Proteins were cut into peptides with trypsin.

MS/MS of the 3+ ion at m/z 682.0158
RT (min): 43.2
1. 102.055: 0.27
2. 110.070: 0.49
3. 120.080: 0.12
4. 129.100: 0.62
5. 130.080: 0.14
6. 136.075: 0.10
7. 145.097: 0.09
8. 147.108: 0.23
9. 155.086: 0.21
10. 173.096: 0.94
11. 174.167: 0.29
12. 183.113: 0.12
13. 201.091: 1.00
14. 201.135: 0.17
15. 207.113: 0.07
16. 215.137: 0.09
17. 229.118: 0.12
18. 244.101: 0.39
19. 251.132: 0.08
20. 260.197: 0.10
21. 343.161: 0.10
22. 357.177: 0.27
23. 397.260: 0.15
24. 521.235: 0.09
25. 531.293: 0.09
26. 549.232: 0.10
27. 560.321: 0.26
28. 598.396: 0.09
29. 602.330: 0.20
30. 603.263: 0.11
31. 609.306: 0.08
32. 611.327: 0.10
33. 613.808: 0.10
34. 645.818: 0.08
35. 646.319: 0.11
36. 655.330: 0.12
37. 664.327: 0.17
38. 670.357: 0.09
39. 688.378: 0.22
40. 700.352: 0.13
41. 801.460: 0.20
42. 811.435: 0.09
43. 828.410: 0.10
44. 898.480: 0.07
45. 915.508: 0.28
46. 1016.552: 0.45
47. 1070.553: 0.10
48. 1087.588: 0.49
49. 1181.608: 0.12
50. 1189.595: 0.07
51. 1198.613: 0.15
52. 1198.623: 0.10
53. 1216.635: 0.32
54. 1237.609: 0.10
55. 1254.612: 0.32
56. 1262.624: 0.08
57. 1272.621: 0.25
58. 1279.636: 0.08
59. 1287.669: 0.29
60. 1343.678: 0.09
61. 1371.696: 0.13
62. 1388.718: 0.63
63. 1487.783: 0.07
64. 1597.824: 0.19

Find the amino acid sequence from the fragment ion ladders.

The 3+ precursor at m/z 682.0158 corresponds to a neutral mass of 2043.026 Da.

y ladder as read from the C-terminus, with water plus a proton (19.018) as the base:
y2 260.197: +241.179 = a gap (could be K + L/I, in either order)
y3 397.260: +137.063 = H
y4 560.321: +163.061 = Y
y5 688.378: +128.057 = Q
y6 801.460: +113.082 = L/I
y7 915.508: +114.048 = N
y8 1016.552: +101.044 = T
y9 1087.588: +71.036 = A
y10 1216.635: +129.047 = E
y11 1287.669: +71.034 = A
y12 1388.718: +101.049 = T
y13 1487.783: +99.065 = V
Remainder from the last y ion to MH+: 556.25 = a gap that this step does not resolve

The b ions, taken from the N-terminus, build up from a proton (1.007):
b2 201.091: +200.084 = a gap (could be A + E, in either order)
b 828.410: +627.319 = a gap that this step does not resolve

From b 201.091, y 1487.783 and the neutral mass: 356.17 = a gap that this step does not resolve

These singly charged ions give only part of the sequence: [gap 200.084][gap 356.17]VTAEATNLQYH[gap 241.179]. I and L are not distinguished.

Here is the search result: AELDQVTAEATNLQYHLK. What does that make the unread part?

AE accounts for the 200.084 gap (calc. 200.080).
LDQ accounts for the 356.17 gap (calc. 356.170).
LK accounts for the 241.179 gap (calc. 241.179).
Calculated mass 2043.027 Da; observed 2043.026 Da.

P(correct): 99%
Ions assigned:
b2	201.091
y12	1388.718
y9	1087.588
immonium H	110.070
y8	1016.552
y10	1216.635
y11	1287.669
y7	915.508
internal-LDQ	357.177
immonium E	102.055
y4	560.321
y5	688.378
y6	801.460
y14-H2O	1597.824
y3	397.260
y12-NH3	1371.696
internal-LD	229.118
immonium Y	136.075
y9-NH3	1070.553
b8	828.410
y10-H2O	1198.623
internal-DQV	343.161
y2	260.197
y13	1487.783
y7-NH3	898.480